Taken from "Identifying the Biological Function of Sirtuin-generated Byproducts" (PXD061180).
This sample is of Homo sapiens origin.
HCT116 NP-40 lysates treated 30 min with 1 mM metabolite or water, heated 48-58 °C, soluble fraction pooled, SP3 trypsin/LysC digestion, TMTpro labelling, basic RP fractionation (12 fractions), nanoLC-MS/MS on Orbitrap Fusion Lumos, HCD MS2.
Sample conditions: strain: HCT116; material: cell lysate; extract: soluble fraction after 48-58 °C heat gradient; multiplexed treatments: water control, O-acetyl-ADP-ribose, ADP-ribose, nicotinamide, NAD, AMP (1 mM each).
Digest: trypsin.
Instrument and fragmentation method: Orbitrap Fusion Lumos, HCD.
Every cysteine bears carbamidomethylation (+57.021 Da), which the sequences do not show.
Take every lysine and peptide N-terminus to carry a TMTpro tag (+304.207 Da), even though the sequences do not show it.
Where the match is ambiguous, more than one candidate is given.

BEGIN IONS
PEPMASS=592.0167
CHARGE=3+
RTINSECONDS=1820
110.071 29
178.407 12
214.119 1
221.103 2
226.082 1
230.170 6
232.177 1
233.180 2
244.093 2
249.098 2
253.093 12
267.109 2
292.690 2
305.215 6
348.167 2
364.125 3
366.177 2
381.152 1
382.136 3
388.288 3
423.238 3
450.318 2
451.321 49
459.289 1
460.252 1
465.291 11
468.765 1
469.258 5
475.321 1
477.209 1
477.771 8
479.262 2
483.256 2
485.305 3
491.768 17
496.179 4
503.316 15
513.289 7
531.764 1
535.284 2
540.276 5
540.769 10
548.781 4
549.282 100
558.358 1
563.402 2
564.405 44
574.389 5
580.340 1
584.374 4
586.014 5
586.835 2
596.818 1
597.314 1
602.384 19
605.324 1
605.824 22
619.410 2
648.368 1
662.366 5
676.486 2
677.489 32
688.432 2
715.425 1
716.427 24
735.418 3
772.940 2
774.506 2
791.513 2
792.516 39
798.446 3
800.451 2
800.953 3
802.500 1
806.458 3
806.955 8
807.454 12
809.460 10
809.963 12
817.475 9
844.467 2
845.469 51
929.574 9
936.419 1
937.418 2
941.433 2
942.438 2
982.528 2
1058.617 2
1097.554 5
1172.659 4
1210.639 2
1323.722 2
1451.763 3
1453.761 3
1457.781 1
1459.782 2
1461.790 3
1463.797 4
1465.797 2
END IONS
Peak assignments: 110.07 (imm(H)), 214.12 (VN internal), 226.08 (NE-H2O internal), 244.09 (NE internal), 249.10 (EH-H2O internal), 253.09 (HD internal), 267.11 (EH internal), 305.22 (cleaved tag), 364.13 (EHD-H2O internal), 366.18 (HDL internal), 381.15 (NEH internal), 382.14 (EHD internal), 451.32 (y1), 465.29 (y5++), 475.32 (a2), 479.26 (HDLL internal), 483.26 (b6-NH3++), 485.31 (b2-H2O), 491.77 (b6++), 496.18 (NEHD internal), 503.32 (b2), 540.28 (b7-H2O++), 540.77 (b7-NH3++), 549.28 (b7++), 564.41 (y2), 574.39 (a3), 584.37 (b3-H2O), 586.01 (parent-H2O+++), 586.84 (y7++), 596.82 (b8-H2O++), 597.31 (b8-NH3++), 602.38 (b3), 605.82 (b8++), 662.37 (b9++), 677.49 (y3), 688.43 (a4), 716.43 (b4), 774.51 (y4-H2O), 792.52 (y4), 817.48 (a5), 845.47 (b5), 929.57 (y5), 982.53 (b6), 1058.62 (y6), 1097.55 (b7), 1172.66 (y7), 1210.64 (b8), 1323.72 (b9)
First choice: PTVNEHDLLK (prob. 99%)
Chemical formula: C67[13C]14H134N16[15N]4O23; Calculated monoisotopic mass: 1773.0282 Da; Error: +0.1 ppm; Matched intensity: 78%; Bonds covered: 8 of 9; Measured neutral mass: 1773.028 Da; Residues whose order the peaks leave open: P1-T2